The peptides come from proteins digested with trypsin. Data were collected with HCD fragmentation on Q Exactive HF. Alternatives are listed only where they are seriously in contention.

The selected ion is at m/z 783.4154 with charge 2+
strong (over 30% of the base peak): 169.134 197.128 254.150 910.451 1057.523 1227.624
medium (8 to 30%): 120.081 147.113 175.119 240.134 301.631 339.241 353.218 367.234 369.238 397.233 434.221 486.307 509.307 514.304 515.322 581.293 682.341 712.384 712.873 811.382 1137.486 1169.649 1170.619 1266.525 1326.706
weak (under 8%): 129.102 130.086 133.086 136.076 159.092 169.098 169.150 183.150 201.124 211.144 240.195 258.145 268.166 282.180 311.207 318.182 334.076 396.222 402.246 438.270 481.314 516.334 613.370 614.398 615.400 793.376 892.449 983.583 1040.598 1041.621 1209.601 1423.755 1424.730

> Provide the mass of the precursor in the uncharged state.
Applying (m/z − 1.00728) × 2 yields 1564.816 Da.

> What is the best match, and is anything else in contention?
{"AAPVGLFVETFGTEK": 0.99}

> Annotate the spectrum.
immonium F (120.08), y1-H2O (129.10), y1-NH3 (130.09), y1 (147.11), int(AP) (169.10), int(PV-CO) (169.13), int(PV) (197.13), b3 (240.13), int(PVG) (254.15), y2-H2O (258.15), int(APV) (268.17), int(GLF) (318.18), int(PVGL) (367.23), b5 (396.22), y4 (434.22), a6 (481.31), b6 (509.31), int(PVGLF) (514.30), y5 (581.29), int(PVGLFV) (613.37), y6 (682.34), y13 2+ (712.38), y7-H2O (793.38), y7 (811.38), y8-H2O (892.45), y8 (910.45), y9 (1057.52), y11-H2O (1209.60), y11 (1227.62), y12 (1326.71), y13 (1423.76)